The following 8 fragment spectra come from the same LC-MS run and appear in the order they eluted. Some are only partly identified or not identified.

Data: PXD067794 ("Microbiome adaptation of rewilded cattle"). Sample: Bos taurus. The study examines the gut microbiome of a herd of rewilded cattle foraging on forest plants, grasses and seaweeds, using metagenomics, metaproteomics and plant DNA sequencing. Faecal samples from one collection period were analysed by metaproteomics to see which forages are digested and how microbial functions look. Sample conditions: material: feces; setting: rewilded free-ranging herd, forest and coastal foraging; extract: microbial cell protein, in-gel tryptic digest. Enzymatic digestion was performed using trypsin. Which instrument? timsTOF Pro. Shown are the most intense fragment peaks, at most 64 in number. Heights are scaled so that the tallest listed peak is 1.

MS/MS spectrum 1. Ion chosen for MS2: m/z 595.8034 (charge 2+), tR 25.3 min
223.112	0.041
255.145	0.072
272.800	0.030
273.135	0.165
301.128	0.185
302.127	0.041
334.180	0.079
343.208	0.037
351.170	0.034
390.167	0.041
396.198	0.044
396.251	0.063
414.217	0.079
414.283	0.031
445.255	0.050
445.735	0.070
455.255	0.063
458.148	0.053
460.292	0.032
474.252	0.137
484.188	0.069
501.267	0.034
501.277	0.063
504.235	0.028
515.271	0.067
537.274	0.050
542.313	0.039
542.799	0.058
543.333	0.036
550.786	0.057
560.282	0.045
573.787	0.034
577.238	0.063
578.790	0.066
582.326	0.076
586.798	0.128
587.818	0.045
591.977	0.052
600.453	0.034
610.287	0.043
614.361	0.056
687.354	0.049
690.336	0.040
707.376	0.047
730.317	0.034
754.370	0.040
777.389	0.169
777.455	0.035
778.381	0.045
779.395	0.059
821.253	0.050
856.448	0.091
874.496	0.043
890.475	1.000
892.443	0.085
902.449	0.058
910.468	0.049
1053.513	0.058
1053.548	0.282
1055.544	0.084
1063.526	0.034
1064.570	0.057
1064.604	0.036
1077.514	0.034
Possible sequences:
  HYLM[+31.9898]LQTPR 90%
Identified fragments:
  890.475 y7
  1053.548 y8
  301.128 b2
  777.389 y6
  273.135 a2
  586.798 p-H2O++
  414.217 b3
  255.145 y2-NH3
  445.735 y7++
  501.277 y4
  577.238 b4
  614.361 y5
  396.198 b3-H2O
  690.336 b5

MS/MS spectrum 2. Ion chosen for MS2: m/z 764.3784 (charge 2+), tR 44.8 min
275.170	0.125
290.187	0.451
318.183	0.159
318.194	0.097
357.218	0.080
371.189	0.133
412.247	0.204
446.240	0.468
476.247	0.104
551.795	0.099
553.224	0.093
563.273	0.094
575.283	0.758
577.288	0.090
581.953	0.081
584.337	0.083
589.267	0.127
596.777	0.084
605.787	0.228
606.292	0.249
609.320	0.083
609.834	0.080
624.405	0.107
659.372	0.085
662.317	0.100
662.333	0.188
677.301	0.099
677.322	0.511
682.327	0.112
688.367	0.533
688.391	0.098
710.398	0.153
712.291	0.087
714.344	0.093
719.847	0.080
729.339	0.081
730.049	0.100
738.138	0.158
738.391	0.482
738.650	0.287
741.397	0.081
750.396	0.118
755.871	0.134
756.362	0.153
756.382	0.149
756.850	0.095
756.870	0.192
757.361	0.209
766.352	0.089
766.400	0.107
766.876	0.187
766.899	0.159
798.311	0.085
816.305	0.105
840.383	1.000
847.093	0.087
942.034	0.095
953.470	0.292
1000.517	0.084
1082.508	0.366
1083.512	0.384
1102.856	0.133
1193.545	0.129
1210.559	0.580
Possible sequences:
  [+57.0215]-FLQEIYNSNSQK 90%
Identified fragments:
  840.383 y7
  575.283 b4
  1210.559 y10
  688.367 b5
  677.322 y6
  446.240 b3
  290.187 a2
  1083.512 y9 isotope
  1082.508 y9
  953.470 y8
  606.292 y10++ isotope
  605.787 y10++
  662.333 y11++
  318.183 b2
  755.871 p-NH3++
  1193.545 y10-NH3
  275.170 y2
  476.247 y4
  563.273 y5
  596.777 y10-H2O++

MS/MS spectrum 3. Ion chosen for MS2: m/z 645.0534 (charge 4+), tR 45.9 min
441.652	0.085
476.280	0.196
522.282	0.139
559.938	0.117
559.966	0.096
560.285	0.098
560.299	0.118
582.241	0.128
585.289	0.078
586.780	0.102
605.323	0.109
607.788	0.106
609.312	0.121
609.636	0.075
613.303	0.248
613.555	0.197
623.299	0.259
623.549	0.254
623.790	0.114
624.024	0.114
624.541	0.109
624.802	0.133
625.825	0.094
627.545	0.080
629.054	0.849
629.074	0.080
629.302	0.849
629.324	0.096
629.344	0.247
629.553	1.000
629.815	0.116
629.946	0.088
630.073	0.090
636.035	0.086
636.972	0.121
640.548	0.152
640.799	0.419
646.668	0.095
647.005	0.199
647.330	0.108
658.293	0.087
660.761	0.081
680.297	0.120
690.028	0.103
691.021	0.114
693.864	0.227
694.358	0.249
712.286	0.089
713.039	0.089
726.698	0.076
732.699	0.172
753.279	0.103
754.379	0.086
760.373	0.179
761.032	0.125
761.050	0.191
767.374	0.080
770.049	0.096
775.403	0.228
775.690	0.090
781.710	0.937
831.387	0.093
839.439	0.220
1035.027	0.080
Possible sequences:
  SMM[+31.9898]EEIM[+15.9949]KYETLISTHESTIR 55%
  SM[+31.9898]MEEIM[+15.9949]KYETLISTHESTIR 25%
  SM[+31.9898]M[+15.9949]EEIMKYETLISTHESTIR 5%
Same sequence; the site is what is uncertain.
Identified fragments, assuming the first:
  629.553 p-CH4SO++++ 2nd isotope
  629.054 p-CH4SO++++
  629.302 p-CH4SO++++ isotope
  640.799 p-NH3++++
  629.344 y11++
  775.403 y13++
  693.864 y12++
  839.439 y14++
  647.005 y16+++ isotope
  476.280 y4
  732.699 y18+++
  640.548 p-H2O++++
  522.282 y9++
  560.299 y14+++ isotope
  605.323 y5
  753.279 b6
  559.966 y14+++
  646.668 y16+++
  658.293 b16+++
  660.761 b10++

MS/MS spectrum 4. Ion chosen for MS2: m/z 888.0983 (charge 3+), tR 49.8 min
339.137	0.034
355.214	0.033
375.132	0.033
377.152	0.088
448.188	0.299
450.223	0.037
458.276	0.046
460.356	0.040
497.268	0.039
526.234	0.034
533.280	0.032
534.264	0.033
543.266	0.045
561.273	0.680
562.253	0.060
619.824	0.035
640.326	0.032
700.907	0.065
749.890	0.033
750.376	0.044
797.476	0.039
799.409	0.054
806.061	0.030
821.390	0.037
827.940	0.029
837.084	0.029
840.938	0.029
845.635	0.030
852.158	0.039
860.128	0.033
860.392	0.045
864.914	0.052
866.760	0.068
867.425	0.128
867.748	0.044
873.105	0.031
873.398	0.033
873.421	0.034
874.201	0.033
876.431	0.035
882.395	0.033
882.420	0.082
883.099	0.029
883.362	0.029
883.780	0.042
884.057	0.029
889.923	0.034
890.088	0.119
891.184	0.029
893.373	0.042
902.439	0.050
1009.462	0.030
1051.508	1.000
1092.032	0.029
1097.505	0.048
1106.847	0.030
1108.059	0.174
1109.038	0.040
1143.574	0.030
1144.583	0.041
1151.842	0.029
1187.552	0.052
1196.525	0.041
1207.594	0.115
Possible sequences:
  TM[+15.9949]QALPYNTQGNS[+27.9949]NNYLHLSVPR 25%
  TM[+15.9949]QALPYNT[+27.9949]QGNSNNYLHLSVPR 5%
Same sequence; the site is what is uncertain.
Identified fragments, assuming the first:
  1051.508 y18++
  561.273 b5
  448.188 b4
  1108.059 y19++
  1207.594 y21++
  377.152 b3
  882.420 p-NH3+++
  866.760 p-CH4SO+++
  1187.552 b21-NH3++
  458.276 y4
  543.266 b5-H2O
  821.390 b7
  533.280 a5
  1143.574 y20++

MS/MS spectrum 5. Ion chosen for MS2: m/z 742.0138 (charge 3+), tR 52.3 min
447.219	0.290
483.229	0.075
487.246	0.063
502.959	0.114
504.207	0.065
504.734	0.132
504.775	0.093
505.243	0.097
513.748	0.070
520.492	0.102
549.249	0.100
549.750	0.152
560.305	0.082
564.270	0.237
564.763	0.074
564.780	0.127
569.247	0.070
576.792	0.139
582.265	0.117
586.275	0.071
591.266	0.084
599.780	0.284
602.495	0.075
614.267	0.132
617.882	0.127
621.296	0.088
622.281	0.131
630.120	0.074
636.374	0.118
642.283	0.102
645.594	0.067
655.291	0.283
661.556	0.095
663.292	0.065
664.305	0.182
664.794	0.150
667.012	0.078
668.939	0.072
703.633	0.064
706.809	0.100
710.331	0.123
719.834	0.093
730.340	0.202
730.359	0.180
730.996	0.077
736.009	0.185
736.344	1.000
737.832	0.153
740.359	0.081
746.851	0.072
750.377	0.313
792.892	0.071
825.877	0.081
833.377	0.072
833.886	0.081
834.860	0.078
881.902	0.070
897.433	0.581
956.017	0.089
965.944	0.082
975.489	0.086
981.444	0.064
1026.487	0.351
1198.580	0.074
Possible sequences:
  EGFGHLSPTGNTEFW[+3.9949]LGNEK 40%
Identified fragments:
  736.344 p-NH3+++
  897.433 y7
  1026.487 y8
  750.377 y6
  447.219 y4
  599.780 b12++
  655.291 b13-H2O++
  564.270 y9++
  736.009 p-H2O+++
  664.305 b13++
  737.832 b14++
  504.734 y8-H2O++
  710.331 b7-H2O
  549.249 b11++
  505.243 y8-NH3++
  621.296 y10++
  591.266 b12-NH3++
  560.305 y5
  965.944 b18-H2O++
  483.229 b10-H2O++
  513.748 y8++

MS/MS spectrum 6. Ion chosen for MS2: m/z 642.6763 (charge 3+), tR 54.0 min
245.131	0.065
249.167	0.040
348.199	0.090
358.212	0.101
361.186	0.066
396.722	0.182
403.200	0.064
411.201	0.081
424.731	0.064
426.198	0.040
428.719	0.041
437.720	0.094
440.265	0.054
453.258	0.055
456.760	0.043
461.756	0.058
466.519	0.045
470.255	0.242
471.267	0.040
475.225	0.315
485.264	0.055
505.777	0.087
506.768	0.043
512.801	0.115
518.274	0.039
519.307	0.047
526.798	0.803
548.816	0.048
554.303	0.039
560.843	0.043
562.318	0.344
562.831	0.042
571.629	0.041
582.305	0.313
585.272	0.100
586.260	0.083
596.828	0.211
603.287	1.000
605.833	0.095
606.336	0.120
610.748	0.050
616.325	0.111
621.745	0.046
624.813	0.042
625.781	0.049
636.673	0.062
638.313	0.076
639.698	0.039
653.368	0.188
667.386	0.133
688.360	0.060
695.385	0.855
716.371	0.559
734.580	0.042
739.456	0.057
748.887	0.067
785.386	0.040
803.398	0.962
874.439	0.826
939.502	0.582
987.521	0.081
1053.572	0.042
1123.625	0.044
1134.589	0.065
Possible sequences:
  ARPQELPFLASIQNQ[+0.9840]GR 90%
  ARPQELPFLASIQN[+0.9840]QGR 5%
Same sequence; the site is what is uncertain.
Identified fragments, assuming the first:
  603.287 y5
  803.398 y7
  695.385 b6
  874.439 y8
  526.798 b9++
  939.502 b8
  716.371 y6
  562.318 b10++
  475.225 y4
  582.305 b5
  470.255 b8++
  596.828 b11-H2O++
  653.368 b12-H2O++
  396.722 b7++
  667.386 a6
  606.336 b11++ isotope
  616.325 y11++
  358.212 internal-LPF
  605.833 b11++
  437.720 y8++
  348.199 b6++
  586.260 y5-NH3
  987.521 y9
  361.186 y3
  245.131 internal-PF
  1134.589 y10
  636.673 p-H2O+++
  453.258 b4
  485.264 y9-H2O++
  1123.625 b10
  428.719 y8-H2O++
  785.386 y7-H2O
  554.303 a5

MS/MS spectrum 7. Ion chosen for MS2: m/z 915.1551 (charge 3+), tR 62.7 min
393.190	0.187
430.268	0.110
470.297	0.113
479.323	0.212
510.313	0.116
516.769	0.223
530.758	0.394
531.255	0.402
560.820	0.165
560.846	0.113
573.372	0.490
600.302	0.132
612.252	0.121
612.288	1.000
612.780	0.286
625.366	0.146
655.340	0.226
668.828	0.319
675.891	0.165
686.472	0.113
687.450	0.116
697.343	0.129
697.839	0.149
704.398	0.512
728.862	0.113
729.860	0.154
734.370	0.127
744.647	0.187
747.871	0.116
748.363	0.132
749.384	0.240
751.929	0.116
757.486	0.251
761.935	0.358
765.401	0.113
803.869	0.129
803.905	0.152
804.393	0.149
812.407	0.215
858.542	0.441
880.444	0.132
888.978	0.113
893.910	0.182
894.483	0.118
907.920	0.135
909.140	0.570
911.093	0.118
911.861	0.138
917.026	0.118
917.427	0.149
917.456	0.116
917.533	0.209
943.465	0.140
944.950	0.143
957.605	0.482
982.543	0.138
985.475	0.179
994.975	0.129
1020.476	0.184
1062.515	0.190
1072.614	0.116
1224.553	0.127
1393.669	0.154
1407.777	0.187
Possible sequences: no reliable match

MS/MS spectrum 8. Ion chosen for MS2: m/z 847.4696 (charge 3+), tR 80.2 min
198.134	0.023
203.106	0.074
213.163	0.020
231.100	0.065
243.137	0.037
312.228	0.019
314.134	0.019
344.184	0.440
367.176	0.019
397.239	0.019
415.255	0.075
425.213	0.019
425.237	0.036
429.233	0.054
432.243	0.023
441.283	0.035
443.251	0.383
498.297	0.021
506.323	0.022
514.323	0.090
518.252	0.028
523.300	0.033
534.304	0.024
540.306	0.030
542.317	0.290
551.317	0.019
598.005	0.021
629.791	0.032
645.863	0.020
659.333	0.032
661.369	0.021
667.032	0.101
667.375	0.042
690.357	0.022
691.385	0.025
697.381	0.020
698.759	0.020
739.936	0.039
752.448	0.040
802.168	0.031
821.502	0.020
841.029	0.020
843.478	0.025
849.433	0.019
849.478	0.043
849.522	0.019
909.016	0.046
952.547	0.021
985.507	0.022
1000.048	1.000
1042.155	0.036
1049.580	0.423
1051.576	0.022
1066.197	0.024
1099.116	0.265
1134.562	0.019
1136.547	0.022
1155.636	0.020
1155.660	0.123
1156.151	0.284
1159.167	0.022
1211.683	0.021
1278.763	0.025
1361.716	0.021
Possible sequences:
  TELVVPSELVLLLAVDKW[+15.9949]SQER 35%
Identified fragments:
  1000.048 y17++
  344.184 b3
  1049.580 y18++
  443.251 b4
  542.317 b5
  1099.116 y19++
  1155.660 y20++
  514.323 a5
  415.255 a4
  203.106 a2
  231.100 b2
  429.233 internal-SELV
  425.237 b4-H2O
  843.478 y14++
  1211.683 y21-NH3++
  312.228 internal-LVV
  1134.562 y9
  314.134 internal-PSE
  425.213 y6++
  849.433 y6